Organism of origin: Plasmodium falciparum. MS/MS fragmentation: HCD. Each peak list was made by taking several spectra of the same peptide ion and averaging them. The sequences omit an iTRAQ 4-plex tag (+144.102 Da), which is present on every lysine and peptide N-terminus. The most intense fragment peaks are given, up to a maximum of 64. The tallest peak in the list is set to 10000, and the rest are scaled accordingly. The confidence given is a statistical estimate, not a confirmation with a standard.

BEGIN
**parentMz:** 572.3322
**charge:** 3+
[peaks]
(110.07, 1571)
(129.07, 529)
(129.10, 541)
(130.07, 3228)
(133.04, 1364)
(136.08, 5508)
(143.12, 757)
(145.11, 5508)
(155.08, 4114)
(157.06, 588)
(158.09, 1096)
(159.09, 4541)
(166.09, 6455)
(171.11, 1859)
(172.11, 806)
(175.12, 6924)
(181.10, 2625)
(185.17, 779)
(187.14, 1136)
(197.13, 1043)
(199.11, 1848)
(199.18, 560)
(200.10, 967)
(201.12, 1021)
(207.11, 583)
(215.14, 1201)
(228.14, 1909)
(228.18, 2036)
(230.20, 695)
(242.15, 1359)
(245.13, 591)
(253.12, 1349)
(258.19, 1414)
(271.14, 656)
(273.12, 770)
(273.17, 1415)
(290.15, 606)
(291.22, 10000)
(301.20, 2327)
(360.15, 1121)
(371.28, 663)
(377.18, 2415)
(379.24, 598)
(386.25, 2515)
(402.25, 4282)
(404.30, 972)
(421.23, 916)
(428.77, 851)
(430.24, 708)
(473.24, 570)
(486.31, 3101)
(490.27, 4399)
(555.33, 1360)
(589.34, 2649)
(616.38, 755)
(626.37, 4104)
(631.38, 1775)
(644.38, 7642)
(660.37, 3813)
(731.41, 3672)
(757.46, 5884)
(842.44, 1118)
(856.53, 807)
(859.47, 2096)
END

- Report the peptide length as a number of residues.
  15 amino acid residues.

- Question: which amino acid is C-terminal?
  Arginine [R].

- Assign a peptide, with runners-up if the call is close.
  ILDSALVQAAVLSDR
How sure: very strong, 99%

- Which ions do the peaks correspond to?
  {"internal AV-CO": 143.12, "intact tag": 145.11, "y1-NH3": 158.09, "internal AV": 171.11, "internal QA-CO": 172.11, "y1": 175.12, "internal QA": 200.10, "internal LS": 201.12, "internal VQ": 228.14, "a1": 230.20, "internal AAV": 242.15, "b1": 258.19, "internal QAA": 271.14, "y2-NH3": 273.12, "y2": 290.15, "y3-NH3": 360.15, "b2": 371.28, "y3": 377.18, "y8-H2O(2+)": 421.23, "y4-NH3": 473.24, "b3": 486.31, "y4": 490.27, "b4-H2O": 555.33, "y5": 589.34, "a5": 616.38, "b5-H2O": 626.37, "b5": 644.38, "y6": 660.37, "y7": 731.41, "b6": 757.46, "y8-NH3": 842.44, "b7": 856.53, "y8": 859.47}

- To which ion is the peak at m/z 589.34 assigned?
  m/z 589.34: y5, the last 5 residues (VLSDR), charge 1+.